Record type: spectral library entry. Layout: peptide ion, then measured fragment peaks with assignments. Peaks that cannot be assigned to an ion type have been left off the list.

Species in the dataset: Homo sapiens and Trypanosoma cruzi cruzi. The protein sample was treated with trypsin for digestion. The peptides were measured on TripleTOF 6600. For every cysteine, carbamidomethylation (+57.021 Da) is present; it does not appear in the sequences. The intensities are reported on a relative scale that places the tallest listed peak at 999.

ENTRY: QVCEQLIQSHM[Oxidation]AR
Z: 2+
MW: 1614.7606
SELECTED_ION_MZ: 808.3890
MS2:
mz[175.1211] = 289 y1
mz[200.1399] = 553 a2
mz[371.1385] = 325 b3-NH3
mz[418.1423] = 208 int. CEQ
mz[500.1959] = 177 int. QSHM[Oxidation]
mz[517.2001] = 151 b4
mz[530.2432] = 338 y4
mz[617.2869] = 535 y5
mz[627.2554] = 148 b5-H2O
mz[628.2413] = 700 b5-NH3
mz[741.3185] = 447 b6-NH3
mz[745.3411] = 999 y6
mz[758.3494] = 289 b6
mz[776.3841] = 387 prec-CH4SO 2+
mz[794.4269] = 493 y7-CH4SO
mz[858.4188] = 980 y7
mz[971.5129] = 335 y8
mz[1099.5563] = 656 y9
mz[1228.6229] = 628 y10
mz[1324.6425] = 444 y11-CH4SO
mz[1388.6423] = 770 y11
Confidence: 99%

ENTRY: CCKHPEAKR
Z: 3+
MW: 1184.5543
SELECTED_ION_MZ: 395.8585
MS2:
mz[300.6769] = 999 y5 2+
mz[369.2064] = 279 y6 2+
mz[374.2523] = 594 y3
mz[449.1666] = 209 b3
mz[503.3020] = 419 y4
mz[568.2100] = 777 b4-H2O
mz[600.3441] = 920 y5
Confidence: 99%

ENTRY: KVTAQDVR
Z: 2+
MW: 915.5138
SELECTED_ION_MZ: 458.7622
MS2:
mz[175.1184] = 20 y1
mz[228.1729] = 16 b2
mz[274.1869] = 165 y2
mz[416.1781] = 12 int. TAQD
mz[449.7564] = 21 prec-H2O 2+
mz[517.2721] = 17 y4
mz[588.3081] = 51 y5
mz[626.3207] = 20 b6-NH3
mz[643.3401] = 183 b6
mz[689.3598] = 341 y6
mz[788.4263] = 150 y7
mz[916.5260] = 999 prec
Confidence: 99%

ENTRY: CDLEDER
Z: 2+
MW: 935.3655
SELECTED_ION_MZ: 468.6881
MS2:
mz[102.0564] = 57 imm(E)
mz[133.0431] = 196 a1
mz[175.1167] = 133 y1
mz[248.0719] = 85 a2
mz[276.0665] = 999 b2
mz[304.1618] = 595 y2
mz[419.1883] = 252 y3
mz[548.2322] = 504 y4
mz[661.3149] = 990 y5
mz[776.3422] = 404 y6
Confidence: 99%

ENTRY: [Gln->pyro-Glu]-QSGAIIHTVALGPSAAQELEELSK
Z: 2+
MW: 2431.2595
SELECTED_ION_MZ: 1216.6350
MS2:
mz[129.1024] = 116 y1-H2O
mz[234.1454] = 46 y2
mz[258.1082] = 81 int. QE
mz[327.1312] = 46 b4
mz[353.1807] = 46 int. QEL-H2O
mz[371.1915] = 46 int. QEL
mz[412.2222] = 137 a5
mz[440.2190] = 237 b5
mz[476.2703] = 139 y4
mz[553.2880] = 58 b6
mz[605.3063] = 70 y5
mz[662.3682] = 57 a7
mz[685.3482] = 46 b15-NH3 2+
mz[690.3600] = 157 b7
mz[718.4055] = 116 y6
mz[763.3925] = 69 y15-NH3 2+
mz[773.3848] = 59 b8-H2O
mz[791.4061] = 235 b8
mz[847.4376] = 50 y7
mz[857.9455] = 69 b18 2+
mz[872.4706] = 162 b9-H2O
mz[890.4793] = 290 b9
mz[961.5156] = 291 b10
mz[1074.5919] = 414 b11
mz[1117.5950] = 58 y10
mz[1131.6169] = 175 b12
mz[1301.6687] = 195 y12
mz[1358.6835] = 439 y13
mz[1471.7572] = 162 y14
mz[1879.9805] = 116 y18
mz[2432.2744] = 999 prec
Confidence: 99%